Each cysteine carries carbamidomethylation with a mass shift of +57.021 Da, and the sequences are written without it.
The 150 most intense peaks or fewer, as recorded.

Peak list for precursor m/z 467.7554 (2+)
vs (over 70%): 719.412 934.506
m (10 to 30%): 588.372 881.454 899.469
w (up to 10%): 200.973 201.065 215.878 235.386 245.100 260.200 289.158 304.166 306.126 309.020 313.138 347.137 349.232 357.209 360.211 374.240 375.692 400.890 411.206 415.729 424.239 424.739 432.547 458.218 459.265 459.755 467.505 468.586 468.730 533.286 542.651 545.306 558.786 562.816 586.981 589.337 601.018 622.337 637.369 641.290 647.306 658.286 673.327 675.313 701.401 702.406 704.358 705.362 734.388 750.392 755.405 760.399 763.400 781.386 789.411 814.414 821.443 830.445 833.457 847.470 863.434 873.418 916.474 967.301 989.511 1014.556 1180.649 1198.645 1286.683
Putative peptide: SQMK(+86.04)NIK [high]
Calculated monoisotopic mass: 933.4954 Da
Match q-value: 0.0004
Species: Mus musculus
Precursor neutral mass: 933.496 Da
Matched peaks:
ion	m/z
y2	260.200
b3	347.137
y3-17	357.209
y5^2+	360.211
y3	374.240
y6-17^2+	415.729
y6^2+	424.239
y6^2+ isotope	424.739
y4	588.372
b5-17	658.286
b5	675.313
y5	719.412
y6-17	830.445
y6	847.470
prec	934.506

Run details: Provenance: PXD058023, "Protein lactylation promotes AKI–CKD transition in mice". The material is from Mus musculus. Sample details: material: kidney. Digest: trypsin. The data come from timsTOF Pro. The software merged each recognised isotope cluster into one peak at charge 1.